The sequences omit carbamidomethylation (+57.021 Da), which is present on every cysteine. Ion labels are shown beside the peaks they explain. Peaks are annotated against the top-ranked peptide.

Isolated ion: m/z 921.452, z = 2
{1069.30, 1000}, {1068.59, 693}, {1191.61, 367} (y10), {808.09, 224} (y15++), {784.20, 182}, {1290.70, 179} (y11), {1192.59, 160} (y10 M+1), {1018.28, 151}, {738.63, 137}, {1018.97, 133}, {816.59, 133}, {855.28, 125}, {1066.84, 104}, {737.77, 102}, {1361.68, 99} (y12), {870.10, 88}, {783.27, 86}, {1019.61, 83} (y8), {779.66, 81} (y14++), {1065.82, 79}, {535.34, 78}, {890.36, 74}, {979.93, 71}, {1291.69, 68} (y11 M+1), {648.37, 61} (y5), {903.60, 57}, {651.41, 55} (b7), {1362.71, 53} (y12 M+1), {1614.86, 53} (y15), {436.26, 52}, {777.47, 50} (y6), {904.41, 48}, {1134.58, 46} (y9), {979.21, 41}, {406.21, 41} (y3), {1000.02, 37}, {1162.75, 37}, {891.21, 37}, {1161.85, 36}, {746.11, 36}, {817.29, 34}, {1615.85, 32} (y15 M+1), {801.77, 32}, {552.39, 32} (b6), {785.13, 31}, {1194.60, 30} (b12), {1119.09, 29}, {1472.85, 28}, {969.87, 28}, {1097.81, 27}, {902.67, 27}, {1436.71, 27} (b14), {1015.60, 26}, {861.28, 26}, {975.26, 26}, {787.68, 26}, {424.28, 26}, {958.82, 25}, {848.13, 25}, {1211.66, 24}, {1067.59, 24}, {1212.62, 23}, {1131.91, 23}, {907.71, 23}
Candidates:
* VQGPVAVGDELELECAR, probability 99%
PTMs: only the fixed ones
Elemental formula: C77H128N22O28S
Explained intensity: 30%
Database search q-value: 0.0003
Source protein: TRAM domain-containing protein (CHLRE_12g501100v5, A0A2K3D379)
Taxon: Chlamydomonas reinhardtii
Neutral mass: 1840.889 Da
Order taken from the database: V1-Q2, P4-V5, E10-L11, L13-E14, C15-R17

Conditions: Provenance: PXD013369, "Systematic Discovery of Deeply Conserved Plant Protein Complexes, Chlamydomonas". In terms of species, the sample is from Chlamydomonas reinhardtii. Conditions of this sample: run type: fraction series; strain: UTEX 2337 (cell wall-less); material: whole cells; extract: nuclear extract (CelLytic PN kit); method: size exclusion fractionation (BioSep-SEC-s4000), Orbitrap Fusion; fraction: 34. Digestion enzyme: trypsin. Low-resolution MS/MS; allow 0.5 m/z on fragment masses.